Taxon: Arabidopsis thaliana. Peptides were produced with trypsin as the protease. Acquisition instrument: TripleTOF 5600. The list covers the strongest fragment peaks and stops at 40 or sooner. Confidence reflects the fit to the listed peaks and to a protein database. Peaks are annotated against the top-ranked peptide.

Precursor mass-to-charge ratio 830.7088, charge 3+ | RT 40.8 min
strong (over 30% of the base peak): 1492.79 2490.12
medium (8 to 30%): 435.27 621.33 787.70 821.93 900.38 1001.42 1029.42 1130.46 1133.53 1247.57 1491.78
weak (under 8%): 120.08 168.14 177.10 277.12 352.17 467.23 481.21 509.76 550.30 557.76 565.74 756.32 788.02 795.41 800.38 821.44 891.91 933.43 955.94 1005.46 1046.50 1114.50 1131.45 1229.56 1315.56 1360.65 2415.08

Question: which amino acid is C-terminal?
Arginine (R)

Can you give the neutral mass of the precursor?
2489.105 Da, which is the difference m/z − 1.00728 multiplied by 3.

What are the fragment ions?
120.08: imm(F); 177.10: a2; 352.17: b3; 435.27: y3; 467.23: int(EVTH); 481.21: b4; 550.30: y4; 565.74: y7^2; 621.33: y5; 800.38: b7-H2O; 1005.46: y15^2; 1029.42: y6; 1046.50: b9; 1130.46: y7; 1133.53: b10; 1229.56: b11-H2O; 1247.57: b11; 1360.65: b12; 2415.08: y18-H2O; 2490.12: precursor

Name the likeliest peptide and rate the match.
GFFEVTHDISNLTC[Glutathione]ADFLR
Estimated confidence: 0.90

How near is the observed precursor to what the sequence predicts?
The m/z should be 830.7070 in theory, so the error is +2.2 ppm.